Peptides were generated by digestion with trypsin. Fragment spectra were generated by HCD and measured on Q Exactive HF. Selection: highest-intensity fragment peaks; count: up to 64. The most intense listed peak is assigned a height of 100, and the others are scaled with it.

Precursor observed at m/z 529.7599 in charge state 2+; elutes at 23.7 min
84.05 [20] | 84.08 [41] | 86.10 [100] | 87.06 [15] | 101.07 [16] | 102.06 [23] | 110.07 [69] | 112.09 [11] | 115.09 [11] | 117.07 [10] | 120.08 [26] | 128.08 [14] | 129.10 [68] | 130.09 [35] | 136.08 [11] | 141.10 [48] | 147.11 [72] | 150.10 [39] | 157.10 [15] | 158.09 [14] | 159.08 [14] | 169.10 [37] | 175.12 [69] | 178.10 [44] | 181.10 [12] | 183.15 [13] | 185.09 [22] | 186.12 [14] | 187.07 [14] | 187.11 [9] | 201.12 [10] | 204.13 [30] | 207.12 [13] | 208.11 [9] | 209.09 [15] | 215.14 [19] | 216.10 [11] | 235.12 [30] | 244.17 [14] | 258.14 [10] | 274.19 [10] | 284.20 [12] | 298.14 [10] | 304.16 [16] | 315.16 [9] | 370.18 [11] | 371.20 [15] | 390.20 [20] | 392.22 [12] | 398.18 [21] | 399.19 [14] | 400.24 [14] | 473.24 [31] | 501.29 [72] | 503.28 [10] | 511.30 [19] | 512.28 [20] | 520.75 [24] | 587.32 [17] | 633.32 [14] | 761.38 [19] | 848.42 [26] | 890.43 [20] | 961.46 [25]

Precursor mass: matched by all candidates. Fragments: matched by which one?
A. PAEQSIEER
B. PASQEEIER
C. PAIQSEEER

Option A, PAEQSIEER. Matching the b and y ions to the spectrum gives 8 for A, 5 for B and 5 for C.

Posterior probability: 99%
Fragment matches: E-H2O immonium at 84.05; L/I immonium at 86.10; Q immonium at 101.07; E immonium at 102.06; R-NH3 immonium at 112.09; a2 at 141.10; y1-NH3 at 158.09; b2 at 169.10; y1 at 175.12; b3 at 298.14; y2 at 304.16; parent-H2O++ at 520.75; y5 at 633.32; y6 at 761.38; y7 at 890.43; y8 at 961.46